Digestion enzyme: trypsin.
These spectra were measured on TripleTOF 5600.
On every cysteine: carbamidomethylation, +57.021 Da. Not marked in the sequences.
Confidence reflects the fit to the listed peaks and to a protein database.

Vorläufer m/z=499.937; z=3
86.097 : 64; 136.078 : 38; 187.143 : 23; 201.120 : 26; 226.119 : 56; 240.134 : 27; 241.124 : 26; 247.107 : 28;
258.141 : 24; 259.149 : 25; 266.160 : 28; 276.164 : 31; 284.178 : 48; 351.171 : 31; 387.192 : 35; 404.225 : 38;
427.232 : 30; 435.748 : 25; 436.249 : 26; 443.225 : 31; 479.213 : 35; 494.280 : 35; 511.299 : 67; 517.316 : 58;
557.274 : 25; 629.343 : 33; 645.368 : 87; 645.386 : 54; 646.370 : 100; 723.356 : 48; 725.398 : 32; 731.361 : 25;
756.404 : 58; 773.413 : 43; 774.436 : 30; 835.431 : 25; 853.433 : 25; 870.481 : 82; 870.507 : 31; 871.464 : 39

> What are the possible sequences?
1. LSGLEQPQGALQTR 99%

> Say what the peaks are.
645.368: y6
870.481: y8
86.097: immonium L/I
756.404: y7-NH3
517.316: y4
226.119: int QP
773.413: y7
404.225: y3
387.192: y3-NH3
276.164: y2
427.232: y8-NH3²⁺
240.134: b3-H2O
436.249: y8²⁺ isotope
201.120: b2
435.748: y8²⁺
853.433: b8
835.431: b8-H2O
258.141: b3